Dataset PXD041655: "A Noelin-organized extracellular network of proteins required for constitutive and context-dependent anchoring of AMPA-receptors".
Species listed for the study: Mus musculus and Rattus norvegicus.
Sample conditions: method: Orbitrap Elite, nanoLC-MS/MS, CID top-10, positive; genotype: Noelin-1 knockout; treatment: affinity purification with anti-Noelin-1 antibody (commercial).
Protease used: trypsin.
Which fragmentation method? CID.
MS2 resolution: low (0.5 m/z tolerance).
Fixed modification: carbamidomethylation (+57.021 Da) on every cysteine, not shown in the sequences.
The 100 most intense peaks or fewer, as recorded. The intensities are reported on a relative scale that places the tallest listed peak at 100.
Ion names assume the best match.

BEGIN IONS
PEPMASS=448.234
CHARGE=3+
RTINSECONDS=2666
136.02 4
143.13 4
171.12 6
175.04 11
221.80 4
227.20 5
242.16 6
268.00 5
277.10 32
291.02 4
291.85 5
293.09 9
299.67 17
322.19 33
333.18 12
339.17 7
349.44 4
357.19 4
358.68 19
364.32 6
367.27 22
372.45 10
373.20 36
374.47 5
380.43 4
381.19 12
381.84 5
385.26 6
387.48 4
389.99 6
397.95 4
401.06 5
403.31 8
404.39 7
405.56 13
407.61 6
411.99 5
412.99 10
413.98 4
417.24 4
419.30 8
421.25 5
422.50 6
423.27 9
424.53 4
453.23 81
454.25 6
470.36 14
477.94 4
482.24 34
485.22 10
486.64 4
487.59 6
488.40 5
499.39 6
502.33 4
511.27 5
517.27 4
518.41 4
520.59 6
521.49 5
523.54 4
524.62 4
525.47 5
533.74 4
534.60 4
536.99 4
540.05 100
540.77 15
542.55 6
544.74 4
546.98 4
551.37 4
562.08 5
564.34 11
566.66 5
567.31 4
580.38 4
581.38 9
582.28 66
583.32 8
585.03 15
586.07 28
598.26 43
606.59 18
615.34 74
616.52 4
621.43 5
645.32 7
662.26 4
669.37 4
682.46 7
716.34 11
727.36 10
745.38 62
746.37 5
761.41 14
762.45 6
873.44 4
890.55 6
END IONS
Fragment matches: imm Y (136.02); y1 (175.04); b2 (242.16); b5++ (299.67); y2 (322.19); b6-H2O++ (372.45); y5++ (373.20); b6++ (381.19); y3 (453.23); y3 isotope (454.25); b4 (470.36); y4-H2O (564.34); b5-NH3 (581.38); y4 (582.28); y4 isotope (583.32); b9++ (585.03); b5 (598.26); y9++ (615.34); y5-H2O (727.36); y5 (745.38); y5 isotope (746.37); b6 (761.41); b6 isotope (762.45); y6 (873.44); b7 (890.55)
Interpretation: IKEVQYEMFR
Assignment confidence: 99%
Modifications: none
Theoretical neutral mass: 1341.6751 Da
Explained intensity: 47%
Bonds covered: 8 of 9
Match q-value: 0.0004
Precursor neutral mass: 1341.680 Da
Residues whose order the peaks leave open: E3-V4